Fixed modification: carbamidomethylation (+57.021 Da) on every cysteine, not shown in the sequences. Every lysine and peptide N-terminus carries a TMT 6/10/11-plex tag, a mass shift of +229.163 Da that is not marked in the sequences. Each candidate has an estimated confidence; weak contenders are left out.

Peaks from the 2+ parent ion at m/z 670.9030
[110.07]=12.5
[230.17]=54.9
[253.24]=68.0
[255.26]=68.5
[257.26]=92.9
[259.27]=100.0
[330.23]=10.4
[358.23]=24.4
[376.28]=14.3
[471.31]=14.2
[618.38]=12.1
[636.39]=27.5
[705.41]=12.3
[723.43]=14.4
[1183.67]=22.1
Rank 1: QIFSPYK
Confidence in the match: secure
Mods: only the fixed ones
Calculated monoisotopic mass: 1339.7906 Da
Mass error: +0.7 ppm
Explained intensity: 34%
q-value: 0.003
Observed mass: 1339.791 Da
Order not fixed by the main ion series: P5-Y6
Peak labels:
whole tag: 230.17
a1: 330.23
b1: 358.23
y1: 376.28
b2: 471.31
b3: 618.38
y3: 636.39
b4: 705.41
y4: 723.43

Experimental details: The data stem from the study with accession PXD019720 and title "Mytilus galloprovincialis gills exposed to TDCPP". This one is from Mytilus galloprovincialis. Protein cleavage by trypsin. Recorded on LTQ Orbitrap Elite.